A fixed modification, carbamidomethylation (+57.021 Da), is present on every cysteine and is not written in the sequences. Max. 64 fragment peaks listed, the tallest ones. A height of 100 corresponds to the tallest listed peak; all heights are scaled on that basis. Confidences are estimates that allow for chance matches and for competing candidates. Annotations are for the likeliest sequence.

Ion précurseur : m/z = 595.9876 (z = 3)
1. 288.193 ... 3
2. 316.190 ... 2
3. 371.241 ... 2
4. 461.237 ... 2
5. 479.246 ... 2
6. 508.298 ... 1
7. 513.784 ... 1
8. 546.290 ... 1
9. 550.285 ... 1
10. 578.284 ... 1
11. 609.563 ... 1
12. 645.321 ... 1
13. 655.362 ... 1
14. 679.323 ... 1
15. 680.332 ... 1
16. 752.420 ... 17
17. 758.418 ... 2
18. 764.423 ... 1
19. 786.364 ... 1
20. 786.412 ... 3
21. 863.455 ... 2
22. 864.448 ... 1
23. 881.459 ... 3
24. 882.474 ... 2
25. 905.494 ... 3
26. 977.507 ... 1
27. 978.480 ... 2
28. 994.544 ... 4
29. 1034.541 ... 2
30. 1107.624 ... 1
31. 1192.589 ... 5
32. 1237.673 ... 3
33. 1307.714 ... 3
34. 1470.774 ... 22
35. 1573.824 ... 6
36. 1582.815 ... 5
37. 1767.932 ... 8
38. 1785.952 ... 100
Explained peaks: 371.241 is y3 | 508.298 is y4 | 655.362 is y5 | 752.420 is y6 | 881.459 is y7 | 994.544 is y8 | 1107.624 is y9 | 1307.714 is y11 | 1470.774 is y12 | 786.412 is y13++ | 316.190 is b2 | 479.246 is b3 | 550.285 is b4 | 679.323 is b5 | 905.494 is b7 | 1034.541 is b8 | 863.455 is y7-H2O | 864.448 is y7-NH3 | 977.507 is y8-NH3 | 461.237 is b3-H2O | 288.193 is a2 | 1785.952 is prec
Match: K[+86.0368]TYAEILEPFHPVR
Match probability: 0.90
Chemical formula: C84H128N20O23
Error: -2.9 ppm
Share of listed intensity explained: 81%
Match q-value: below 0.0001
Protein: NADH dehydrogenase [ubiquinone] 1 subunit C2 (Ndufc2, Q9CQ54)
Position in protein: 107-120
Organism: Mus musculus
Observed mass: 1784.941 Da

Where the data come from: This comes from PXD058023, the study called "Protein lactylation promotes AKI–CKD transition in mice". The sample originates from Mus musculus. Sample details: material: kidney. The protein sample was treated with trypsin for digestion. Source instrument: timsTOF Pro. Fragment peaks have been charge-reduced to 1+ wherever their charge could be determined.